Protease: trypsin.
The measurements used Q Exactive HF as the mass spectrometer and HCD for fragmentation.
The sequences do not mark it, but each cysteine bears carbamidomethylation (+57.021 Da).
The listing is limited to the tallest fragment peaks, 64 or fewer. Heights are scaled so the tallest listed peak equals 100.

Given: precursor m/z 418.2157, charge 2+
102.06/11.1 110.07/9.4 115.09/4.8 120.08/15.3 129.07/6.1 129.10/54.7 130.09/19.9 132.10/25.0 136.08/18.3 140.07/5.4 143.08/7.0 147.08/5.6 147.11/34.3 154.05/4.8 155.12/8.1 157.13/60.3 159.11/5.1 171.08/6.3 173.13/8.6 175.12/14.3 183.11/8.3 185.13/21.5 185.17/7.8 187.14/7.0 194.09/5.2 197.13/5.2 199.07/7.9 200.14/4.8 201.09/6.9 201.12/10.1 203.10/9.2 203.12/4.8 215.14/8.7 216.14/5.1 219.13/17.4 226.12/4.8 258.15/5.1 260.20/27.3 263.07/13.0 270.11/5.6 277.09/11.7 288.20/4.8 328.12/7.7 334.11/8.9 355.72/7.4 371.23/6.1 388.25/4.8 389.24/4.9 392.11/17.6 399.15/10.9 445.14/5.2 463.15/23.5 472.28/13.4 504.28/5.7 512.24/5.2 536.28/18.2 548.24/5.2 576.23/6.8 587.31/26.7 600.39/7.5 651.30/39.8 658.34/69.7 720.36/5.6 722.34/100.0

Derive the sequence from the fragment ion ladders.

The precursor has m/z 418.2157 and charge 2+, which gives a neutral mass of 834.417 Da.

y series read C-terminus first; origin at water plus a proton (19.018):
y1 147.11: +128.09 = K
y2 260.20: +113.09 = L/I
y3 389.24: +129.04 = E
y4 536.28: +147.04 = M(+15.99)
y5 651.30: +115.02 = D
y6 722.34: +71.04 = A
From the final y ion to the full peptide (MH+): 113.08 = L/I

Take a proton (1.007) as the start and read the b series from the N-terminus:
b2 185.13: +184.12 = a gap consistent with A + L/I
b? 576.23: +391.10 = a gap that this step does not resolve
From: last b ion; to: whole peptide (MH+ - H2O); difference: 241.18 = a gap consistent with K + L/I

Record: peptide IADM[+15.9949]EIK, matched; mass 834.416 Da, calculated. The ladders do not distinguish L from I.

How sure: confident, 99%
Peak labels: 102.06: immonium E, 129.10: y1-H2O, 130.09: y1-NH3, 147.11: y1, 157.13: a2, 185.13: b2, 260.20: y2, 334.11: ADM[+15.9949] internal, 371.23: y3-H2O, 389.24: y3, 392.11: DM[+15.9949]E internal, 463.15: ADM[+15.9949]E internal, 472.28: y4-CH4SO, 512.24: b5-CH4SO, 536.28: y4, 548.24: a5, 576.23: b5, 587.31: y5-CH4SO, 651.30: y5, 658.34: y6-CH4SO, 722.34: y6